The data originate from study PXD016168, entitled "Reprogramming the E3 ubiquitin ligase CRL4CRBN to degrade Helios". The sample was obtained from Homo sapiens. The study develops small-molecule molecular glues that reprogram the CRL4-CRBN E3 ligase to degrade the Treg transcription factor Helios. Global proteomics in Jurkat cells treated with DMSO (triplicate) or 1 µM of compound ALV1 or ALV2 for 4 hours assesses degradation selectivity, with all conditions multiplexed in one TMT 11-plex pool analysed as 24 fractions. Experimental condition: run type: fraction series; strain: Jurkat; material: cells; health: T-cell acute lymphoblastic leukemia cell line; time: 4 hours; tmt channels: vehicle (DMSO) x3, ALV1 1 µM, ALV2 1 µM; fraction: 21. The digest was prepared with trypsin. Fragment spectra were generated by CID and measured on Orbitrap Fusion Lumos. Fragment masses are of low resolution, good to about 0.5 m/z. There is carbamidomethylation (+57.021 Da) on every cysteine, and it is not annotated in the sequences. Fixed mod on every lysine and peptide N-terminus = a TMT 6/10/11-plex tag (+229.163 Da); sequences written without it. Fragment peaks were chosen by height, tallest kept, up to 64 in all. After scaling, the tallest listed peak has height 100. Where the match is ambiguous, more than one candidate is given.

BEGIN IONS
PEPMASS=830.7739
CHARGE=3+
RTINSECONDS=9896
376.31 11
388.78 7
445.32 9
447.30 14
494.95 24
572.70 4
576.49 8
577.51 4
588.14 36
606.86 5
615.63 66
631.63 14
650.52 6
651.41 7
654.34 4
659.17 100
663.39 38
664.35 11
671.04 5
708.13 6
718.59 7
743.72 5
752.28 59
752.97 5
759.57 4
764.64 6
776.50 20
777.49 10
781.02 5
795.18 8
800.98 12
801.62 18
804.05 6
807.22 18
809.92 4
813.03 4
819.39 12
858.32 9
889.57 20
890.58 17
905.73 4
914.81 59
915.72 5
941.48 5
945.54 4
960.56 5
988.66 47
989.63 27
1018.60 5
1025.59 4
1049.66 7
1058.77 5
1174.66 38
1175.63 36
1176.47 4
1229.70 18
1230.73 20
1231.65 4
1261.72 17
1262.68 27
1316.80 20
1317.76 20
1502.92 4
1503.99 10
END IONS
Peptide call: DNLGM(ox)LVWSPNQNLSEAK (99%)
Modifications: oxidation on M5; Formula: C103[13C]8H178N26[15N]2O34S; Calculated monoisotopic mass: 2489.2990 Da; Precursor mass error: +0.3 ppm; Matched intensity: 74%; Bonds covered: 11 of 17; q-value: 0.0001; Measured neutral mass: 2489.300 Da
Peak labels:
y1 376.31
y2 447.30
y3 576.49
y4 663.39
y5 776.50
y6 890.58
y7 1018.60
y9 1229.70
y9^2+ 615.63
y10 1316.80
y10^2+ 659.17
y11 1502.92
y11^2+ 752.28
y12^2+ 801.62
b6 889.57
b6^2+ 445.32
b7 988.66
b7^2+ 494.95
b8 1174.66
b8^2+ 588.14
b9 1261.72
b9^2+ 631.63
b12^2+ 800.98
b14^2+ 914.81
b10-H2O^2+ 671.04
y13^2+ or b13^2+ 858.32
y3 13C 577.51
y4 13C 664.35
y5 13C 777.49
b7 13C 989.63
y10 13C 1317.76